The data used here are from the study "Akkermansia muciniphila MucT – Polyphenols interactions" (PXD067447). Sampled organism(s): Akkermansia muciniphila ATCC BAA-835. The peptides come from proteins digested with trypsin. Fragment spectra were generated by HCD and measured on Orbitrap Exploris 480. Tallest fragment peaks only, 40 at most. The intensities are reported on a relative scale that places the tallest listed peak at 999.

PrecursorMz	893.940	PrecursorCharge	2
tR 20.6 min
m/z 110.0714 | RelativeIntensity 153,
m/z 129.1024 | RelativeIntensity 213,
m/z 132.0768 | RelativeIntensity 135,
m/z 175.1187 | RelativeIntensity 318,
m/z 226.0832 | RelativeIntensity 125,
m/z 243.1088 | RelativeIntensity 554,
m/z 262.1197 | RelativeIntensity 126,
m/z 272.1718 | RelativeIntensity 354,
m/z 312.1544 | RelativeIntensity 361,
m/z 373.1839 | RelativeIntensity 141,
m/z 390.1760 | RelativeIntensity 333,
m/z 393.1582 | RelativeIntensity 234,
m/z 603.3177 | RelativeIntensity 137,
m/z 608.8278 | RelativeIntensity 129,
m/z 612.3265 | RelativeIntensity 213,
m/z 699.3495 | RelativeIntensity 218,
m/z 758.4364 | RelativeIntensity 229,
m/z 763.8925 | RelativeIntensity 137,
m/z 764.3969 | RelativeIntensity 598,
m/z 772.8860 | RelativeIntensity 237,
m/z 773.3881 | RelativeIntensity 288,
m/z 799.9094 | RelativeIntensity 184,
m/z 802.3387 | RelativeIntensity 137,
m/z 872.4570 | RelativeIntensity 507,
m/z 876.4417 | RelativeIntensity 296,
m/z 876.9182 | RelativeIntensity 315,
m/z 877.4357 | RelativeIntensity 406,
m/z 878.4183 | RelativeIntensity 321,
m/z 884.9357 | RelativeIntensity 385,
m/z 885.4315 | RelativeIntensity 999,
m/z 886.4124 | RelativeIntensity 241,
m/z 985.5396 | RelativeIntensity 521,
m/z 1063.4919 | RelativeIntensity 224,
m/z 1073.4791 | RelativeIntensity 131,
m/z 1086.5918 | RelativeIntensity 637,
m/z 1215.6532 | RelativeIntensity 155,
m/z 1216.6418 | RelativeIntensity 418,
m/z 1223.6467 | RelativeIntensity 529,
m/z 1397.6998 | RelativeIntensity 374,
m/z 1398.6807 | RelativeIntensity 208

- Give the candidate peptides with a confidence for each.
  {"NQFC[+71.0371]HTLNGSGTALPR": "90%"}

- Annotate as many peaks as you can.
  110.0714 [immonium H]; 175.1187 [y1]; 226.0832 [b2-NH3]; 243.1088 [b2]; 272.1718 [y2]; 390.1760 [b3]; 603.3177 [y12-H2O++]; 612.3265 [y12++]; 699.3495 [y13++]; 772.8860 [y14++]; 773.3881 [y14++ 13C]; 872.4570 [y9]; 884.9357 [precursor-H2O++]; 885.4315 [precursor-NH3++]; 985.5396 [y10]; 1086.5918 [y11]; 1223.6467 [y12]; 1397.6998 [y13]

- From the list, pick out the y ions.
  y1, y2, y9, y10, y11, y12, y13 and y14.

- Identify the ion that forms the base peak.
  It is precursor-NH3++ at m/z 885.4315: the whole peptide after loss of ammonia.

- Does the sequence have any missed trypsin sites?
  No site was missed.

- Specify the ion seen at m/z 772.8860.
  Assignment for m/z 772.8860: y14++, i.e. the last 14 residues (FCHTLNGSGTALPR), charge 2+.